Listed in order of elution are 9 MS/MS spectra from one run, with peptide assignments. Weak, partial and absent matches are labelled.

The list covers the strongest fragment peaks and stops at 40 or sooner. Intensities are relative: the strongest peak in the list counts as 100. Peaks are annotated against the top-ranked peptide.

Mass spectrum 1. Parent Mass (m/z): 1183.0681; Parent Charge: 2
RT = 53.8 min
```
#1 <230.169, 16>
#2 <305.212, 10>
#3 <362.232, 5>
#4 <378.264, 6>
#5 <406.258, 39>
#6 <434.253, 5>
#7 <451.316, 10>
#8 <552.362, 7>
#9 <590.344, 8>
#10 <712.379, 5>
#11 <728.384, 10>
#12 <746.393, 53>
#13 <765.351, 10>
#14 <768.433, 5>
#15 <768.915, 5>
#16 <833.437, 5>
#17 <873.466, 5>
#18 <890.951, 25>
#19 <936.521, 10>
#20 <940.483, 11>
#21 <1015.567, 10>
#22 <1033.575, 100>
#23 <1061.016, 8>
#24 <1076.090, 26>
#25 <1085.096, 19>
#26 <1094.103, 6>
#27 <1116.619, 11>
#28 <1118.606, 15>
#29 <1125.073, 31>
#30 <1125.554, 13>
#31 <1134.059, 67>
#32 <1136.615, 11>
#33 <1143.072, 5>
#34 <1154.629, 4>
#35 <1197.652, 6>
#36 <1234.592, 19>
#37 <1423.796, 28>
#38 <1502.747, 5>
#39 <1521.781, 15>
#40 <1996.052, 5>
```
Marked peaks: 451.316 = y1 +K[TMTpro], 552.362 = y2 +T, 768.433 = y4 +SE, 936.521 = y6 +PA, 1033.575 = y7 +P, 1521.781 = y11, 406.258 = b1 +[TMTpro]-T, 590.344 = b3 +PS, 1015.567 = y7-H2O, 1116.619 = y8-H3PO4, 1423.796 = y11-H3PO4, 746.393 = b5-H3PO4, 1234.592 = b9-H3PO4, 378.264 = a1, 305.212 = cleaved tag
Proposed sequence: [TMTpro]-TPSSS[Phospho]PPIT[Phospho]PPASETK[TMTpro], probability 0.90 or [TMTpro]-TPSS[Phospho]SPPIT[Phospho]PPASETK[TMTpro], probability 0.10
PTMs: a TMTpro tag on the N-terminus, phosphorylation on S5, phosphorylation on T9 and a TMTpro tag on K16; Theoretical neutral mass: 2364.1512 Da; Intensity explained: 51%; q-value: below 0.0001; Observed mass: 2364.122 Da

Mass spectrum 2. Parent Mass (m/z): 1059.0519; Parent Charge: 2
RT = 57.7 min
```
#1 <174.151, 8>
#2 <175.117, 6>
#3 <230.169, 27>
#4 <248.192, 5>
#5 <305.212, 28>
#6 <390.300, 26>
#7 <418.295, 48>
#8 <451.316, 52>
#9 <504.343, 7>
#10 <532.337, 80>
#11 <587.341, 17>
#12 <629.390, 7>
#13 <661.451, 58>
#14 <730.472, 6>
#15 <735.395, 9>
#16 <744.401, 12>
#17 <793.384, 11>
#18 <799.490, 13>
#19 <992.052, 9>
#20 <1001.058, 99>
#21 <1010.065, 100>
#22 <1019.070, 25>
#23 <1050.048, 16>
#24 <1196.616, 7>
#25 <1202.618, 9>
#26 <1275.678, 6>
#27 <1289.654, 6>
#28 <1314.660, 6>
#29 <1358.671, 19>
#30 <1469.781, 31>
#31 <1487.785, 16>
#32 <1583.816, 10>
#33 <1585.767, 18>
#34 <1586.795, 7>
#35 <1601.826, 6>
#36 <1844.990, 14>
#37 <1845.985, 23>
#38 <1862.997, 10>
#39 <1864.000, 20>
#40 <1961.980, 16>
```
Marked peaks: 451.316 = y1 +K[TMTpro], 661.451 = y3 +PI, 1585.767 = y13, 793.384 = y13^2, 418.295 = b1 +[TMTpro]-I, 532.337 = b2 +N, 629.390 = b3 +P, 1202.618 = b10, 1289.654 = b11 +S, 730.472 = y4-H3PO4, 1487.785 = y13-H3PO4, 744.401 = y13-H3PO4^2, 1601.826 = y14-H3PO4, 1358.671 = b12-H3PO4, 390.300 = a1, 504.343 = a2, 1010.065 = prec-H3PO4^2, 1050.048 = prec-H2O^2, 305.212 = cleaved tag
Proposed sequence: [TMTpro]-INPPSSGGTSSS[Phospho]PIK[TMTpro], probability 0.98
PTMs: a TMTpro tag on the N-terminus, phosphorylation on S12 and a TMTpro tag on K15; Theoretical neutral mass: 2116.1062 Da; Intensity explained: 59%; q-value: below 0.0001; Observed mass: 2116.089 Da

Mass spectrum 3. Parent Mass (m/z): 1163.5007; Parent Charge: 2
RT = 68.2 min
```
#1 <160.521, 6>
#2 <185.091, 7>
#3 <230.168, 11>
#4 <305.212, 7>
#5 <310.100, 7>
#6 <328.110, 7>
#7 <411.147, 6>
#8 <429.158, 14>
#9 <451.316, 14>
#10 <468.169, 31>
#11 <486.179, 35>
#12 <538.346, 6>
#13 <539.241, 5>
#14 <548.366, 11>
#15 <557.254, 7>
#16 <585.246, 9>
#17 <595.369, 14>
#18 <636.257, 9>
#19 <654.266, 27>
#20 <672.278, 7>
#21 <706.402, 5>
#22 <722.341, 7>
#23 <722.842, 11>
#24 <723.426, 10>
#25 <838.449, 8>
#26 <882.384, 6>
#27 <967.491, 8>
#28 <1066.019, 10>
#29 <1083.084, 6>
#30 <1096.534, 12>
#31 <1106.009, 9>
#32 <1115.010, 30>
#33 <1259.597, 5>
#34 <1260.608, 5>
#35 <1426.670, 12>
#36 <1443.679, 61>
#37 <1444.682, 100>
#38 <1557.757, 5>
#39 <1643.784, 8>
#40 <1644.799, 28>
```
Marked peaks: 451.316 = y1 +K[TMTpro], 538.346 = y2 +S, 595.369 = y3 +G, 723.426 = y4 +Q, 838.449 = y5 +D, 967.491 = y6 +E, 1096.534 = y7 +E, 1259.597 = y8 +Y, 1443.679 = y10 +PS, 722.341 = y10^2, 1643.784 = y12 +SL, 706.402 = y4-NH3, 328.110 = b3-H3PO4, 429.158 = b4-H3PO4, 486.179 = b5-H3PO4, 585.246 = b6-H3PO4, 672.278 = b7-H3PO4, 185.091 = PS internal, 305.212 = cleaved tag, 722.842 = y10^2 isotope, 1260.608 = y8 isotope, 1444.682 = y10 isotope
Proposed sequence: [Acetyl]-S[Phospho]TDTGVSLPSYEEDQGSK[TMTpro], probability 0.40 or [Acetyl]-STDT[Phospho]GVSLPSYEEDQGSK[TMTpro], probability 0.35 or [Acetyl]-ST[Phospho]DTGVSLPSYEEDQGSK[TMTpro], probability 0.20
Observed mass: 2324.987 Da

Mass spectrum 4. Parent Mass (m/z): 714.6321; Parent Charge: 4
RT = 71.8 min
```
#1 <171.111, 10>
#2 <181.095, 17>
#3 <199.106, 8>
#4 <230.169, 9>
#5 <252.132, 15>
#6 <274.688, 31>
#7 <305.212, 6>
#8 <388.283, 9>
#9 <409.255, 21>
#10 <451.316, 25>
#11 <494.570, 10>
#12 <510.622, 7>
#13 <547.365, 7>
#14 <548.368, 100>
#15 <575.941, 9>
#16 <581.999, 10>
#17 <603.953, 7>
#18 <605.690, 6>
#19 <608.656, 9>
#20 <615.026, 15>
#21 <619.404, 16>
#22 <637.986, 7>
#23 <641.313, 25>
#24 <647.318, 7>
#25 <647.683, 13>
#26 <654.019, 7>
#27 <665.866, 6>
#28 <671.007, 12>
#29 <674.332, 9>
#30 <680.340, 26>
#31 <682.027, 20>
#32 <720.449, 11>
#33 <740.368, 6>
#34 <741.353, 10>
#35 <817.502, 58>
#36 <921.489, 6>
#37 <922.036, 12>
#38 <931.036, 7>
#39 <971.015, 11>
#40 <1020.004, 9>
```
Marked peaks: 451.316 = y1 +K[TMTpro], 548.368 = y2 +P, 274.688 = y2^2, 619.404 = y3 +A, 720.449 = y4 +T, 817.502 = y5 +P, 409.255 = y5^2, 575.941 = b9^3, 647.318 = b11^3 +TL, 1020.004 = b12^2 +V, 680.340 = b12^3, 741.353 = b7-H2O^2, 921.489 = b11-H3PO4^2, 971.015 = b12-H3PO4^2, 171.111 = PT-CO internal, 181.095 = PT-H2O internal, 199.106 = PT internal, 305.212 = cleaved tag
Proposed sequence: [TMTpro]-NRS[Phospho]SGK[TMTpro]T[Phospho]PETLVPTAPK[TMTpro], probability 0.30 or [TMTpro]-NRSS[Phospho]GK[TMTpro]T[Phospho]PETLVPTAPK[TMTpro], probability 0.25 or [TMTpro]-NRSSGK[TMTpro]T[Phospho]PET[Phospho]LVPTAPK[TMTpro], probability 0.10 or [TMTpro]-NRS[Phospho]S[Phospho]GK[TMTpro]TPETLVPTAPK[TMTpro], probability 0.10
Observed mass: 2854.499 Da

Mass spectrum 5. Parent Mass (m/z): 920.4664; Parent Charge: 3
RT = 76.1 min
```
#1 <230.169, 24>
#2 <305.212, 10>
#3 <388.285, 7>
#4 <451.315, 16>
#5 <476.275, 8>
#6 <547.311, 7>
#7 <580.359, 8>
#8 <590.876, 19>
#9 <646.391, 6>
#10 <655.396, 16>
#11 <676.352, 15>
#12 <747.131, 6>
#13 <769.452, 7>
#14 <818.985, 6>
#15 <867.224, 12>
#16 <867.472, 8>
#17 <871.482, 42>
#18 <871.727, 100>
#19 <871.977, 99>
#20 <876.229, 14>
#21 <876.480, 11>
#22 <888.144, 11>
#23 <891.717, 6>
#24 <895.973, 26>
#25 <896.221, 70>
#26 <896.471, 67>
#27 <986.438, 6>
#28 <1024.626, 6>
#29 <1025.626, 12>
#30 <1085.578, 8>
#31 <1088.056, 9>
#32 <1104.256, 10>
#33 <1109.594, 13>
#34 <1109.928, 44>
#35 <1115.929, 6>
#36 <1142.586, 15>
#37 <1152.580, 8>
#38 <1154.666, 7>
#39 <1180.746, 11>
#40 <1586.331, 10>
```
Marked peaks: 451.315 = y1 +K[TMTpro], 305.212 = cleaved tag
Proposed sequence: [TMTpro]-SLS[Phospho]QGSTNATVLDVAQTGGHK[TMTpro], probability 0.25 or [TMTpro]-S[Phospho]LSQGSTNATVLDVAQTGGHK[TMTpro], probability 0.20 or [TMTpro]-PPPGT[Phospho]QGMLEQYLNRGGQK[TMTpro], probability 0.10 or [TMTpro]-SLSQGS[Phospho]TNATVLDVAQTGGHK[TMTpro], probability 0.10
Observed mass: 2758.377 Da

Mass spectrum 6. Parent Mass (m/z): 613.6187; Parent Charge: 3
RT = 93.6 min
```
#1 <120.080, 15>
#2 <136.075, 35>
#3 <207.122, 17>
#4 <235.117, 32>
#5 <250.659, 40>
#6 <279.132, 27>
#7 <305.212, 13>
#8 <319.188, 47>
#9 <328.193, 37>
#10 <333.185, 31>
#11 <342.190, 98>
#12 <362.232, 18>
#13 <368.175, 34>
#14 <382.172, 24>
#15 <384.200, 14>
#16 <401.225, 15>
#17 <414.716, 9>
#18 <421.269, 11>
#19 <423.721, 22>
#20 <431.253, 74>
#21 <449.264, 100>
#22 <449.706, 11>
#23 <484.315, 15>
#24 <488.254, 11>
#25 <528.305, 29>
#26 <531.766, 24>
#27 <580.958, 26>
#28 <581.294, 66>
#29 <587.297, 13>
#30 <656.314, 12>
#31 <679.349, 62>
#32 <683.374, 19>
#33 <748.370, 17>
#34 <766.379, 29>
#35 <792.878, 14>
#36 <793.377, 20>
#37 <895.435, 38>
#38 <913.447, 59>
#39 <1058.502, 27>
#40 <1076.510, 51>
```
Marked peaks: 279.132 = y2 +PY, 679.349 = y5 +PFR, 766.379 = y6 +S, 913.447 = y7 +F, 1076.510 = y8 +Y, 362.232 = b1 +[TMTpro]-G, 382.172 = b4^2 +S[Phospho]PH, 748.370 = y6-H2O, 895.435 = y7-H2O, 1058.502 = y8-H2O, 431.253 = b2-H3PO4, 528.305 = b3-H3PO4, 333.185 = b4-H3PO4^2, 414.716 = b5-H3PO4^2, 488.254 = b6-H3PO4^2, 531.766 = b7-H3PO4^2, 580.958 = prec-H3PO4^3, 207.122 = PH-CO internal, 235.117 = PH internal, 401.225 = PFR internal, 120.080 = imm. F, 136.075 = imm. Y, 305.212 = cleaved tag
Proposed sequence: [TMTpro]-GS[Phospho]PHYFSPFRPY, probability 0.80 or [TMTpro]-GSPHYFS[Phospho]PFRPY, probability 0.20
Observed mass: 1837.834 Da

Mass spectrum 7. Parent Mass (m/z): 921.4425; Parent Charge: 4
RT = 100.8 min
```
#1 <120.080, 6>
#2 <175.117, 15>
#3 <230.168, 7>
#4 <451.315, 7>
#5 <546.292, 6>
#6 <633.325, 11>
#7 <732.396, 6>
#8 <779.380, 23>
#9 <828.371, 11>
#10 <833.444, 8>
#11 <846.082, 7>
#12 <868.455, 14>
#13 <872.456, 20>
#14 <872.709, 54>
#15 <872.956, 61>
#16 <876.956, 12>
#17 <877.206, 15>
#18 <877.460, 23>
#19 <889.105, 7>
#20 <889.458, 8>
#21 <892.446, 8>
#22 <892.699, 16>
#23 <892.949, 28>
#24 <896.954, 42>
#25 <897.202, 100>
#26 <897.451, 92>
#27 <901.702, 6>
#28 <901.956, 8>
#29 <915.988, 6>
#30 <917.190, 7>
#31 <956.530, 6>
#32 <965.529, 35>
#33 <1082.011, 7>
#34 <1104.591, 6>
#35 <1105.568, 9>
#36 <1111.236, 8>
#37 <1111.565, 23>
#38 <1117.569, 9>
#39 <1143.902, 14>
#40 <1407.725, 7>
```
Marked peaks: 175.117 = y1 +R, 546.292 = y5, 633.325 = y6 +S, 732.396 = y7 +V, 833.444 = y8 +T, 1104.591 = y11 +ALS, 1407.725 = y14 +TTT, 965.529 = y19^2, 956.530 = y19-H2O^2, 828.371 = b13-H3PO4^2, 896.954 = prec-H3PO4^4, 917.190 = prec-NH3^4, 897.202 = prec-H3PO4^4 isotope, 897.451 = prec-H3PO4^4 2nd isotope
Proposed sequence: [TMTpro]-MVS[Phospho]QSQPGSRSGS[Phospho]PGRVLTTTALSTVSSGVQR, probability 0.40 or [TMTpro]-MVSQS[Phospho]QPGSRSGS[Phospho]PGRVLTTTALSTVSSGVQR, probability 0.25 or [TMTpro]-MVSQSQPGS[Phospho]RSGS[Phospho]PGRVLTTTALSTVSSGVQR, probability 0.05 or [TMTpro]-MVSQSQPGSRS[Phospho]GS[Phospho]PGRVLTTTALSTVSSGVQR, probability 0.05
Observed mass: 3681.741 Da

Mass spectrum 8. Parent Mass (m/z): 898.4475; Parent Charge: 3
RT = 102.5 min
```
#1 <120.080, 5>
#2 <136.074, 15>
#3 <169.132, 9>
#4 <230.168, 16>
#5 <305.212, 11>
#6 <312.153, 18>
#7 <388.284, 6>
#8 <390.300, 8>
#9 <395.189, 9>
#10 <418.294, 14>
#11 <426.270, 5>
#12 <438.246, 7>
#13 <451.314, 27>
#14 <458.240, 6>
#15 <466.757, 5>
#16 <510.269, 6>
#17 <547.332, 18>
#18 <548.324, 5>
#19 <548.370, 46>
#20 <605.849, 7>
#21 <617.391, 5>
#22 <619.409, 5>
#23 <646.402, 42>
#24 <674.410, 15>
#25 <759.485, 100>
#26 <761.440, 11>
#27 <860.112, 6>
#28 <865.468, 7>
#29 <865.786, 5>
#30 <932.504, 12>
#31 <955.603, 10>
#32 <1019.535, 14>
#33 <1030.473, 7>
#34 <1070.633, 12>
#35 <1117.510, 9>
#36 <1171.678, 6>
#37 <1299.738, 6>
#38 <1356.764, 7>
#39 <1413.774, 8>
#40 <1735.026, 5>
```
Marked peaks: 451.314 = y1 +K[TMTpro], 548.370 = y2 +P, 1030.473 = y7, 1117.510 = y8 +S, 418.294 = b1 +[TMTpro]-I, 547.332 = b2 +E, 646.402 = b3 +V, 759.485 = b4 +L, 955.603 = b6 +PV, 1070.633 = b7 +D, 1171.678 = b8 +T, 1299.738 = b10 +GA, 1356.764 = b11 +G, 1413.774 = b12 +G, 617.391 = y3-H3PO4, 674.410 = y4-H3PO4, 761.440 = y5-H3PO4, 438.246 = y6-H3PO4^2, 932.504 = y7-H3PO4, 466.757 = y7-H3PO4^2, 1019.535 = y8-H3PO4, 510.269 = y8-H3PO4^2, 390.300 = a1, 865.786 = prec-H3PO4^3, 312.153 = PVD internal, 136.074 = imm. Y, 305.212 = cleaved tag
Proposed sequence: [TMTpro]-IEVLPVDTGAGGYSGNSGS[Phospho]PK[TMTpro], probability 0.98
PTMs: a TMTpro tag on the N-terminus, phosphorylation on S19 and a TMTpro tag on K21; Theoretical neutral mass: 2692.3606 Da; Intensity explained: 83%; Observed mass: 2692.321 Da

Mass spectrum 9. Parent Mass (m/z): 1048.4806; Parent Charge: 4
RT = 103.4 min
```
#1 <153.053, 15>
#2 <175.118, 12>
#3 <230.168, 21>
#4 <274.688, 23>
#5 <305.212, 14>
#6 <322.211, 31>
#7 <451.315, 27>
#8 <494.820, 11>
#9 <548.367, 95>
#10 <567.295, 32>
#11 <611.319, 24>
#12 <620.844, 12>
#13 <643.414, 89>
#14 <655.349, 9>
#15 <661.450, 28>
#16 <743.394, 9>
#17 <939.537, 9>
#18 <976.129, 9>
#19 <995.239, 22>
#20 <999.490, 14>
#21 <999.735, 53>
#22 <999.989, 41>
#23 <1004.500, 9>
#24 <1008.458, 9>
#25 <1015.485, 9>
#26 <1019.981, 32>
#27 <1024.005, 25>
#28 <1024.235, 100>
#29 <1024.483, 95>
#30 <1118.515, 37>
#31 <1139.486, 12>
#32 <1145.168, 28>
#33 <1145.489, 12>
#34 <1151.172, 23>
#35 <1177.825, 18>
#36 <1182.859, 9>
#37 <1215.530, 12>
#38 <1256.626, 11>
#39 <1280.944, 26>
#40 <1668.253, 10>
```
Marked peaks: 451.315 = y1 +K[TMTpro], 548.367 = y2 +P, 274.688 = y2^2, 661.450 = y3 +L, 939.537 = y5 +YD, 643.414 = b3-H3PO4, 322.211 = b3-H3PO4^2, 620.844 = b10-H3PO4^2, 305.212 = cleaved tag
Proposed sequence: [TMTpro]-RLS[Phospho]PPSSSAASSYSFS[Phospho]DLNSTRGDADMYDLPK[TMTpro], probability 0.15 or [TMTpro]-RLS[Phospho]PPSSSAASSYSFSDLNS[Phospho]TRGDADMYDLPK[TMTpro], probability 0.15 or [TMTpro]-RLS[Phospho]PPSSSAASSYS[Phospho]FSDLNSTRGDADMYDLPK[TMTpro], probability 0.15 or [TMTpro]-RLS[Phospho]PPSSSAASS[Phospho]YSFSDLNSTRGDADMYDLPK[TMTpro], probability 0.15
Observed mass: 4189.893 Da

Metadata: The study covers Homo sapiens and Bos taurus. Recorded for this sample: strain: Expi293; material: cell line tryptic peptides; treatment: pooled quench conditions; extract: phosphopeptide enriched (Zr IMAC); pooled channels: Tris, hydroxylamine, methylamine quench. The digesting enzyme was trypsin. These are HCD spectra acquired on Orbitrap Ascend.